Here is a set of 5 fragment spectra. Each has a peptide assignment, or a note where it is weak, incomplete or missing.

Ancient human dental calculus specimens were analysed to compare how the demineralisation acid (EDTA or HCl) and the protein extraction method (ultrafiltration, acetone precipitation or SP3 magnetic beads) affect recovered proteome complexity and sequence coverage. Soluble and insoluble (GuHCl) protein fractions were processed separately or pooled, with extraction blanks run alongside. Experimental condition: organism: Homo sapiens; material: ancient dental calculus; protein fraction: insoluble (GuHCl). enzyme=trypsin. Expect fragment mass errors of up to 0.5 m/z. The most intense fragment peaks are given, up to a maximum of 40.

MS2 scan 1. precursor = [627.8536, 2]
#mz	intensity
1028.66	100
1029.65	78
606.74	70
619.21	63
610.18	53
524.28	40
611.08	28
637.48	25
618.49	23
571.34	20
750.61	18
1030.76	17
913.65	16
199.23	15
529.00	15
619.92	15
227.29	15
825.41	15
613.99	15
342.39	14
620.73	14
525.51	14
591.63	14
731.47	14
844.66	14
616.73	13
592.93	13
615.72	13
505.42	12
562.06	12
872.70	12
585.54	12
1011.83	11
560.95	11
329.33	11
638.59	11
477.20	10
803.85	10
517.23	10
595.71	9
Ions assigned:
524.28  y4+
637.48  y5+ +I
750.61  y6+ +I
913.65  y7+ +Y
1028.66  y8+ +D
571.34  y9++ +I
227.29  b2+ +II
342.39  b3+ +D
505.42  b4+ +Y
618.49  b5+ +I
731.47  b6+ +I
199.23  a2+
619.21  p-H2O++
638.59  y5+ iso1
1029.65  y8+ iso1
Best hit: IIDYIITEFK, 0.99
Modifications: none
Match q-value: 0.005

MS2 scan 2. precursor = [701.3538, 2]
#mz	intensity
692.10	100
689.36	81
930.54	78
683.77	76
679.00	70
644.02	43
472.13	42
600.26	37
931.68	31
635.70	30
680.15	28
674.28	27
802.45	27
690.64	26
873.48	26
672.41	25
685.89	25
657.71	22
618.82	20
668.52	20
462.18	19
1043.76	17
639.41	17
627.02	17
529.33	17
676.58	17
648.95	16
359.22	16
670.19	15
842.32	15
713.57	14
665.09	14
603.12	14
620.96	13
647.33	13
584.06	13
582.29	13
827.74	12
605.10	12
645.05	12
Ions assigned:
462.18  y3+ +WEK
689.36  y5+ +NL
802.45  y6+ +I
873.48  y7+ +A
930.54  y8+ +G
644.02  y12++
359.22  b4+
472.13  b5+ +L
529.33  b6+ +G
600.26  b7+ +A
582.29  b7-H2O+
692.10  p-H2O++
931.68  y8+ iso1
Best hit: DAGDLGAINLWEK, 0.99
Modifications: none
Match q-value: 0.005

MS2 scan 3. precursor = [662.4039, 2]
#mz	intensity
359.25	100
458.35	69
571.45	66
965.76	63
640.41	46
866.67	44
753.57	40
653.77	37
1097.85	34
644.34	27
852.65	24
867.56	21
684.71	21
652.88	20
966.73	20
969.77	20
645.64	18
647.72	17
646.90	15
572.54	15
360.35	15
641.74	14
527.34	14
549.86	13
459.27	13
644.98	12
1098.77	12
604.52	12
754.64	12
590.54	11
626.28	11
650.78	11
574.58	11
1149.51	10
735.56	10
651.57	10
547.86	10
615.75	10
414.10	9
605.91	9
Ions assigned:
359.25  y3+ +PSR
458.35  y4+ +V
571.45  y5+ +L
684.71  y6+ +I
969.77  y9+ +GDL
1097.85  y11+ +GA
605.91  y12++ +I
527.34  b6+
640.41  b7+ +L
753.57  b8+ +I
866.67  b9+ +L
965.76  b10+ +V
735.56  b8-H2O+
653.77  p-H2O++
360.35  y3+ iso1
459.27  y4+ iso1
572.54  y5+ iso1
754.64  b8+ iso1
867.56  b9+ iso1
966.73  b10+ iso1
1098.77  y11+ iso1
Best hit: LIGAGDLILVPSR, 0.99
Modifications: none
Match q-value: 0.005

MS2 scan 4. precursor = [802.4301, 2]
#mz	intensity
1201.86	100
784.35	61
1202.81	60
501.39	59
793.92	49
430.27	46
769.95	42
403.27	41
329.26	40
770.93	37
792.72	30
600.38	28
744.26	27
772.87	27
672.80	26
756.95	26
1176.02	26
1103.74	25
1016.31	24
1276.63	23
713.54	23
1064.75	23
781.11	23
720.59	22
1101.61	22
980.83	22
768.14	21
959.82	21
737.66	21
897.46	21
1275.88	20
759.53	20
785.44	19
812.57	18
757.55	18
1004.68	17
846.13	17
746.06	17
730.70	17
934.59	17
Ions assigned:
329.26  y3+ +PGR
430.27  y4+ +T
501.39  y5+ +A
600.38  y6+ +V
713.54  y7+ +L
812.57  y8+ +V
1201.86  y11+ +PYE
403.27  b4+
1004.68  b9+
1103.74  b10+ +V
1275.88  b12+ +AT
793.92  p-H2O++
1202.81  y11+ iso1
Best hit: ALAM(ox)PYEVLVATPGR, 0.95
Modifications: oxidation on M4
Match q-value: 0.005

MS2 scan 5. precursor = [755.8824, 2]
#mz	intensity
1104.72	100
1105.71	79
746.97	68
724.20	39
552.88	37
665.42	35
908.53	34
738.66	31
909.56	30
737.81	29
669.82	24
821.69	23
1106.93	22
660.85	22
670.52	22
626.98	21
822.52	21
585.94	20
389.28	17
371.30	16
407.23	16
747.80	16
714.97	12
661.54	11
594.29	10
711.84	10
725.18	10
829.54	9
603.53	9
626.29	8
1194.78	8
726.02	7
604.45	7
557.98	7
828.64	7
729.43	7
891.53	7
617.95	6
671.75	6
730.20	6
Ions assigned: none
Best hit: no reliable match